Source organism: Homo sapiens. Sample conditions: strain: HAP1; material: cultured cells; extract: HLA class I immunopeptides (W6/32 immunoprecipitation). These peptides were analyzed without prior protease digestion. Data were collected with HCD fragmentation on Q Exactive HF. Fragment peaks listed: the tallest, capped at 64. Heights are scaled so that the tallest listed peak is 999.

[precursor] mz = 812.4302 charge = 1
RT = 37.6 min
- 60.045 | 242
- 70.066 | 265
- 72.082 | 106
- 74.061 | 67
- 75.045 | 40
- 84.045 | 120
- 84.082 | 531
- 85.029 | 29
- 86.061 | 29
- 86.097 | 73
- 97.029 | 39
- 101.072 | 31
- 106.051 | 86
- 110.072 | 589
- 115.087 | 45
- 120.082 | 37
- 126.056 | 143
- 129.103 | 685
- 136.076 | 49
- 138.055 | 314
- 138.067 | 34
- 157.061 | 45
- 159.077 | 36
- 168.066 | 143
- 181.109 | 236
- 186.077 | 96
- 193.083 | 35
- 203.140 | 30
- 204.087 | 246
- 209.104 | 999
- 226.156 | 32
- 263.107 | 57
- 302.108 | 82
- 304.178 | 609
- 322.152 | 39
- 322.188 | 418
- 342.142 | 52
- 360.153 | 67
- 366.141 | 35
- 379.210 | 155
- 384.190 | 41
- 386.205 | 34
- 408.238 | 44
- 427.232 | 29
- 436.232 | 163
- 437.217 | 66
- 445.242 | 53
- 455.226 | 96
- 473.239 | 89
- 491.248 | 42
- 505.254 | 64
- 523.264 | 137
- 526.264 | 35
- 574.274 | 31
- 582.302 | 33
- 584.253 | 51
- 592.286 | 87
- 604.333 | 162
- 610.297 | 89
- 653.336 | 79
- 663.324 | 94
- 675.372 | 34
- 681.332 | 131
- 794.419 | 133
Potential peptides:
#1 HALGGSSAL 0.99
Elemental formula: C34H57N11O12
Precursor error: +5.1 ppm
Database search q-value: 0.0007
Protein: BRISC and BRCA1-A complex member 2 (BABAM2, Q9NXR7)
Organism: Homo sapiens
Neutral mass: 811.423 Da
Peaks accounted for:
* 209.10 = b2
* 110.07 = immonium H
* 322.19 = b3
* 60.05 = immonium S
* 181.11 = a2
* 436.23 = b5
* 604.33 = y7
* 379.21 = b4
* 523.26 = b6
* 794.42 = precursor-H2O
* 681.33 = b8
* 663.32 = b8-H2O
* 473.24 = y6-H2O
* 610.30 = b7
* 592.29 = b7-H2O
* 653.34 = a8
* 86.10 = immonium L/I
* 505.25 = b6-H2O
* 408.24 = a5
* 491.25 = y6
* 159.08 = int(SA)
* 675.37 = y8
* 582.30 = a7
* 203.14 = y2